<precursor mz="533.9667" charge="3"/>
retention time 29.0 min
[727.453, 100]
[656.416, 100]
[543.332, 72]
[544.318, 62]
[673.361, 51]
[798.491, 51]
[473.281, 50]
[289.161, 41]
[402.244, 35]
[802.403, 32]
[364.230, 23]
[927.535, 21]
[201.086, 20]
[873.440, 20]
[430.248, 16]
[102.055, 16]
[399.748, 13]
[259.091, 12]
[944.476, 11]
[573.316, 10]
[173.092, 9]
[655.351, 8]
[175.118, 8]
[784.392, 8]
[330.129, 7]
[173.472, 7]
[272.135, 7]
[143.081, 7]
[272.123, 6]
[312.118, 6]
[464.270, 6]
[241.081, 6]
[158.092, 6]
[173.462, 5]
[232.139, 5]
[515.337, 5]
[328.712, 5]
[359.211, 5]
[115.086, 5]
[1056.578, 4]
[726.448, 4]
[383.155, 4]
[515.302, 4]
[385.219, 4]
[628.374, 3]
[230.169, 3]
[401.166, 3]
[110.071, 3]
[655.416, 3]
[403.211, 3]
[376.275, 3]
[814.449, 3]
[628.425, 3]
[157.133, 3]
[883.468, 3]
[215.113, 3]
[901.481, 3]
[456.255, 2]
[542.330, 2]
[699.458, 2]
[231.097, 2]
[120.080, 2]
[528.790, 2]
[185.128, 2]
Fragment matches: y1+ at 175.118 | y2+ at 232.139 | y3+ at 289.161 | y4+ at 402.244 | y5+ at 473.281 | y6+ at 544.318 | y7+ at 673.361 | y8+ at 802.403 | y9+ at 873.440 | y10+ at 944.476 | b1+ at 359.211 | b2+ at 430.248 | b3+ at 543.332 | b4+ at 656.416 | b5+ at 727.453 | b6+ at 798.491 | b7+ at 927.535 | b8+ at 1056.578 | y1-NH3+ at 158.092 | y2-NH3+ at 215.113 | y3-NH3+ at 272.135 | y4-NH3+ at 385.219 | y5-NH3+ at 456.255 | y7-H2O+ at 655.351 | y8-H2O+ at 784.392 | a3+ at 515.337 | a4+ at 628.425 | a5+ at 699.458 | internal-AA-CO at 115.086 | internal-AA at 143.081 | internal-AL-CO at 157.133 | internal-AE-CO at 173.092 | internal-AL at 185.128 | internal-AE at 201.086 | internal-EE-CO at 231.097 | internal-EE-H2O at 241.081 | internal-EE at 259.091 | internal-AAE at 272.123 | internal-AEE-H2O at 312.118 | internal-AEE at 330.129 | internal-AAEE at 401.166 | imm E at 102.055 | tag ion at 230.169
Peptide: (tmt)-EALLAAEEAAIGGR
How sure: high, 99%
PTMs: a TMT 6/10/11-plex tag on the N-terminus | Formula: C66[13C]4H119N18[15N]O23 | Monoisotopic mass: 1598.8831 Da | Precursor error: -3.0 ppm | Bonds covered: 13 of 13 | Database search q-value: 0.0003 | Organism: Chaetomium thermophilum

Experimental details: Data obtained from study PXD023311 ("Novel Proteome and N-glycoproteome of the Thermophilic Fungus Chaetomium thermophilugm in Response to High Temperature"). The specimen is from Thermochaetoides thermophila. Sample conditions: strain: CGMCC 3.17990; material: mycelium; medium: CCM medium; time: 3 days growth; temperature: 30, 50 and 55 °C mixed in one TMT set; fraction: 8. Proteins were proteolysed with trypsin. Recorded with HCD fragmentation (instrument: Q Exactive Plus).